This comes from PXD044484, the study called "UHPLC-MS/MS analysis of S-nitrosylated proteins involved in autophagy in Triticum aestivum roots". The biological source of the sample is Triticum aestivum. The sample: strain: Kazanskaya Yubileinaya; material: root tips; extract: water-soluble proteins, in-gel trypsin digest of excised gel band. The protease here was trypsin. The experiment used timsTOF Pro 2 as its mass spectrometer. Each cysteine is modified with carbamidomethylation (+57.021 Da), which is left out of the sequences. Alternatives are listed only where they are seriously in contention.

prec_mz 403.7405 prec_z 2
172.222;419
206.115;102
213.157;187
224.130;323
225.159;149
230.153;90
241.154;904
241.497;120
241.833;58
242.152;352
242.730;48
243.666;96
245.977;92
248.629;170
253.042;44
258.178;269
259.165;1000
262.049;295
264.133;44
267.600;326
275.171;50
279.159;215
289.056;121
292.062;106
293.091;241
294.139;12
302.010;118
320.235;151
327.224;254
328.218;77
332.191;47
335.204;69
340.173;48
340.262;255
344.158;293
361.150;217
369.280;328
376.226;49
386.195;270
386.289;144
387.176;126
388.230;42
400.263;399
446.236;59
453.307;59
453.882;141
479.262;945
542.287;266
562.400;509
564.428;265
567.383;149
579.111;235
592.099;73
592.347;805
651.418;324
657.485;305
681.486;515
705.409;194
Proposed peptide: TLLFGQK, 90%
Modified residues: none | Calculated mass: 805.4698 Da | Precursor error: -4.1 ppm
Annotated peaks:
- 479.26: y4
- 592.35: y5
- 328.22: b3
- 275.17: y2
- 332.19: y3